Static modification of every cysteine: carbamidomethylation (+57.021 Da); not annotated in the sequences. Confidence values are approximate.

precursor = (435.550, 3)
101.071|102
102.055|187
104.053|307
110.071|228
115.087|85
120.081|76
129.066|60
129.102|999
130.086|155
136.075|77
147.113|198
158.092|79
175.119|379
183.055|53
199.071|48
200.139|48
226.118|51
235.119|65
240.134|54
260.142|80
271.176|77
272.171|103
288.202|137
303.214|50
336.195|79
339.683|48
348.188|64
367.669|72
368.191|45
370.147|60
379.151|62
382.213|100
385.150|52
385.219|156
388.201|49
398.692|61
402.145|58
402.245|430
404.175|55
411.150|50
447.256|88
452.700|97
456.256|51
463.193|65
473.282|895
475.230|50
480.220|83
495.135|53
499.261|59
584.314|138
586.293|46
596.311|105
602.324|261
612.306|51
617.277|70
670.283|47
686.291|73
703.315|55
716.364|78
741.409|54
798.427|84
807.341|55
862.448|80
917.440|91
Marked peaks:
* 101.071 = immonium Q
* 102.055 = immonium E
* 104.053 = immonium M
* 158.092 = y1-NH3
* 175.119 = y1
* 260.142 = b2
* 271.176 = y2-NH3
* 288.202 = y2
* 385.219 = y3-NH3
* 388.201 = b3
* 402.245 = y3
* 456.256 = y4-NH3
* 473.282 = y4
* 475.230 = b4
* 584.314 = y5-H2O
* 602.324 = y5
* 686.291 = b6-NH3
* 703.315 = b6
* 716.364 = y6
* 917.440 = y8
Interpretation: MKQSNNEANLR (0.95)
PTMs: none
Source protein: Programmed cell death 6-interacting protein (PDCD6IP, Q8WUM4)
Organism: Homo sapiens
Precursor neutral mass: 1303.628 Da
Order not shown by the fragments: M1-K2

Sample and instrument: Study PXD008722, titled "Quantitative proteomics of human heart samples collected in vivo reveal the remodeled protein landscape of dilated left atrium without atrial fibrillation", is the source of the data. The sample was prepared from Homo sapiens. The sample: material: right atrium biopsy; clinical group: mitral valve regurgitation; fraction: 11. Enzyme used for proteolysis: trypsin. Acquisition: HCD on Q Exactive.